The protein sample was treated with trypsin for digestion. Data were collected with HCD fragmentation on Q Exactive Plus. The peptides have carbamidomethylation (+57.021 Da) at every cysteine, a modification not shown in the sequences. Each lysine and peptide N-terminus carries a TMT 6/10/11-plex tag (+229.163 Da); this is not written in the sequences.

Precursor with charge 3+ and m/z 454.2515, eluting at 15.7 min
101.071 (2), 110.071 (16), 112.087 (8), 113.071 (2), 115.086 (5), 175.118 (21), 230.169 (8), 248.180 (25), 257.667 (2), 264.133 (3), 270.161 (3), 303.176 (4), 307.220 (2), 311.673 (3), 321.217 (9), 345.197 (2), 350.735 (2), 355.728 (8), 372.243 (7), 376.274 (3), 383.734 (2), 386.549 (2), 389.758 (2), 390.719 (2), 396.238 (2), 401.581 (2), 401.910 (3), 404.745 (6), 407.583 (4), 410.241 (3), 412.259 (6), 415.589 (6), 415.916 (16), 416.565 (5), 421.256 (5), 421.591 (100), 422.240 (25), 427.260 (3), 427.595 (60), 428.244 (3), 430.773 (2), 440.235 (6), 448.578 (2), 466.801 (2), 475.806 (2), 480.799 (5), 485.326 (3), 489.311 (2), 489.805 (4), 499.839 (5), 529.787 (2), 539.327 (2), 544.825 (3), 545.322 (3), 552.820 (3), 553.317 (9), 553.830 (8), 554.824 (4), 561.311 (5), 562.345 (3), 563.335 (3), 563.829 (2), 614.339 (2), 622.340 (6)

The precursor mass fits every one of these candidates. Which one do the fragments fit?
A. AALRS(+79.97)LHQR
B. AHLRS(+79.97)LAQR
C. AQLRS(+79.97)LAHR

Choose A, AALRS(+79.97)LHQR.

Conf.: almost certain, 99%
What each peak is: 101.071 = immonium Q, 110.071 = immonium H, 112.087 = immonium R-NH3, 175.118 = y1, 230.169 = tag ion, 303.176 = y2, 311.673 = y5-H3PO4²⁺, 321.217 = b4²⁺, 355.728 = b5-H3PO4²⁺, 372.243 = b2, 421.591 = precursor-H3PO4³⁺, 440.235 = y3, 448.578 = precursor-NH3³⁺, 480.799 = b7-H3PO4²⁺, 485.326 = b3, 529.787 = b7²⁺, 544.825 = b8-H3PO4²⁺, 545.322 = b8-H3PO4²⁺ 13C, 553.317 = y4, 622.340 = y5-H3PO4